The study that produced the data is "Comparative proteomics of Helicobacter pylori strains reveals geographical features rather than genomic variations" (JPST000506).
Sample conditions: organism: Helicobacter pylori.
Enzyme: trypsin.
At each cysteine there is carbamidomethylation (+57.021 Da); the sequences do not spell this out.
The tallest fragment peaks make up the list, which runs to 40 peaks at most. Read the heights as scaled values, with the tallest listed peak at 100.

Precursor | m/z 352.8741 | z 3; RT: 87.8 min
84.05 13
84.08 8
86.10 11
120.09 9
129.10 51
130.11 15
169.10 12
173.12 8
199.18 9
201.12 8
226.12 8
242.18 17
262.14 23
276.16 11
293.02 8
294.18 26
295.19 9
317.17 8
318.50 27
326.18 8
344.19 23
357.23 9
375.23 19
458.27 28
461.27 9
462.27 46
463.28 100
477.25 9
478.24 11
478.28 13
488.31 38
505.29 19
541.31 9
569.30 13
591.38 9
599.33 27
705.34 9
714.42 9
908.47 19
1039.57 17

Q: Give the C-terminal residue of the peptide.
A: Lysine, i.e. K.

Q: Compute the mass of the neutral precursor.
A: A neutral mass of 1055.600 Da follows from (m/z − 1.00728) × 3.

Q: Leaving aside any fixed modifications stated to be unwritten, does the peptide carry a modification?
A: The answer is no.

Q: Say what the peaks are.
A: y1-H2O = 129.10, y4 = 488.31, y5-NH3 = 599.33, y2 = 262.14, b3 = 344.19, y3 = 375.23, y1-H2O M+1 = 130.11, Q-NH3 immonium = 84.05, y8^2 = 478.28, b5 = 569.30, L/I immonium = 86.10, y6^2 = 357.23, a5 = 541.31, K-NH3 immonium = 84.08, b3-H2O = 326.18

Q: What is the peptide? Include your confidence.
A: TKNPQLIDK
Confidence: 99%

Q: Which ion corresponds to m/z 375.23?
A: At m/z 375.23: y3, corresponding to the last 3 residues (IDK), charge 1+.

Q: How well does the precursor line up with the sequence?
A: The error is +2.8 ppm, given a calculated m/z of 352.8731.

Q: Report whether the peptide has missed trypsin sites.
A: 1, C-terminal to K2.

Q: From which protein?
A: Cbb3-type cytochrome c oxidase subunit CcoP (ccoP, O87196, Helicobacter pylori), residues 201 to 209 (shared; other genes: 11).